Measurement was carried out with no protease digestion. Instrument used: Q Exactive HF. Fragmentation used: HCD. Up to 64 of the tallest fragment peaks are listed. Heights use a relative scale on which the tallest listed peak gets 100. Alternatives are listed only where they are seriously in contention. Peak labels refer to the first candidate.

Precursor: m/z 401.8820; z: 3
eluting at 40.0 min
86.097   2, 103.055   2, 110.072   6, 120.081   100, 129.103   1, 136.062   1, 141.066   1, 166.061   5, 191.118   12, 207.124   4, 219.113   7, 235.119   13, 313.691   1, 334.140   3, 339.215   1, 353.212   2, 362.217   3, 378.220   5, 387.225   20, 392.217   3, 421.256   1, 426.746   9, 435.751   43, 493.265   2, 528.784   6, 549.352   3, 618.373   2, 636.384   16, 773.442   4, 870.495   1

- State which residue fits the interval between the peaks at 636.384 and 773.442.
  The match is histidine (H): gap 137.058, residue mass 137.059.

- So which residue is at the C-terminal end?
  Phenylalanine, written F.

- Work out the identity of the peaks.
  421.256 (y3), 549.352 (y4), 636.384 (y5), 773.442 (y6), 387.225 (y6^2), 870.495 (y7), 435.751 (y7^2), 493.265 (y8^2), 528.784 (y9^2), 219.113 (b2), 334.140 (b3), 618.373 (y5-18), 378.220 (y6-18^2), 426.746 (y7-18^2), 191.118 (a2), 207.124 (int. PH-28), 235.119 (int. PH), 110.072 (immonium H), 120.081 (immonium F)

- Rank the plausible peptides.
  FADPHSKRVF (very high)

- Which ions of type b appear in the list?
  b2 and b3.

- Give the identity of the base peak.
  mz=120.081; ion=immonium F; description=the immonium ion of phenylalanine